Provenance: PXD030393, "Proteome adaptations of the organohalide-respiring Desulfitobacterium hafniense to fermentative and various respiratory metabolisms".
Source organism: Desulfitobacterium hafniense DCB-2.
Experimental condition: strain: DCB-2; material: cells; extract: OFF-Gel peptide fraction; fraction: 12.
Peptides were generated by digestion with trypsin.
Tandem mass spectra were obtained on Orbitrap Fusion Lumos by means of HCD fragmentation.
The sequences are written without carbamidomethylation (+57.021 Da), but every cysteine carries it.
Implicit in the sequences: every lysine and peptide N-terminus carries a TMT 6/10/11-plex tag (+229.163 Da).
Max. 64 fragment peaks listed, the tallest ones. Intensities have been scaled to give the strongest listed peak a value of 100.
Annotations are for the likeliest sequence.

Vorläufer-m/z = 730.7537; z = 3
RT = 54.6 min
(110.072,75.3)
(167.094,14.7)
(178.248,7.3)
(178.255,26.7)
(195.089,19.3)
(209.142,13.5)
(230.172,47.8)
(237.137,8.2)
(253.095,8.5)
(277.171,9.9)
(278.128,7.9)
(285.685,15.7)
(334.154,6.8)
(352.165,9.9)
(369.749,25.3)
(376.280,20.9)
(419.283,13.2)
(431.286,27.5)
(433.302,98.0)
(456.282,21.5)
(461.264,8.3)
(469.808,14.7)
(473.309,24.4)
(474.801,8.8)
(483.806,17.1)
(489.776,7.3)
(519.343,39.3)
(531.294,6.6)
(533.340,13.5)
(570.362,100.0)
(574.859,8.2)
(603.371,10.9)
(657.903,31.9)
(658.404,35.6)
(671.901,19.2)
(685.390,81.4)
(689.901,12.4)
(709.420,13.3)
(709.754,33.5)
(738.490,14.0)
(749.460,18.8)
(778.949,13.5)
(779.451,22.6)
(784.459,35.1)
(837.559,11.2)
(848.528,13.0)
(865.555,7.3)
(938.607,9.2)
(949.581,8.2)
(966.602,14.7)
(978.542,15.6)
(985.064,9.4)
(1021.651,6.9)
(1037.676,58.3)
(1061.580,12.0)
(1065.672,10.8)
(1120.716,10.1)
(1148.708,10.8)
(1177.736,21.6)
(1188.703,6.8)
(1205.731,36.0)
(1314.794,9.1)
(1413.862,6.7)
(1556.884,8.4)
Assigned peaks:
m/z 376.28: y1
m/z 433.30: y2
m/z 685.39: y4
m/z 784.46: y5
m/z 461.26: y6^2+
m/z 978.54: y7
m/z 489.78: y7^2+
m/z 473.31: b2
m/z 570.36: b3
m/z 285.69: b3^2+
m/z 865.56: b6
m/z 966.60: b7
m/z 483.81: b7^2+
m/z 1065.67: b8
m/z 533.34: b8^2+
m/z 1061.58: y8-CH4SO
m/z 1556.88: y13-CH4SO
m/z 456.28: b2-NH3
m/z 277.17: b3-NH3^2+
m/z 749.46: b5-NH3
m/z 848.53: b6-NH3
m/z 949.58: b7-NH3
m/z 474.80: b7-H2O^2+
m/z 1148.71: b9-CH4SO
m/z 1205.73: b10-CH4SO
m/z 837.56: a6
m/z 938.61: a7
m/z 1037.68: a8
m/z 709.42: precursor-CH4SO^3+
m/z 167.09: int. GH-CO
m/z 195.09: int. GH
m/z 209.14: int. HV-CO
m/z 237.14: int. HV
m/z 253.10: int. DH
m/z 352.17: int. HVD
m/z 110.07: imm. H
m/z 230.17: cleaved tag
Top hit: SRPPVVTVM(+15.99)GHVDHGK 0.99
Mods: oxidation on M9
Elemental formula: C90[13C]8H162N26[15N]2O26S
Monoisotopic mass: 2189.2145 Da
Mass error: +11.3 ppm
Explained intensity: 67%
Backbone bonds with an ion: 11 of 15
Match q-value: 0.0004
Protein match: Translation initiation factor IF-2 (infB, Q24UI6)
Position in protein: 471-486
Protein's organism: Desulfitobacterium hafniense
Observed mass: 2189.239 Da
Residues the ladder does not order: S1-R2, P4-V6, D13-H14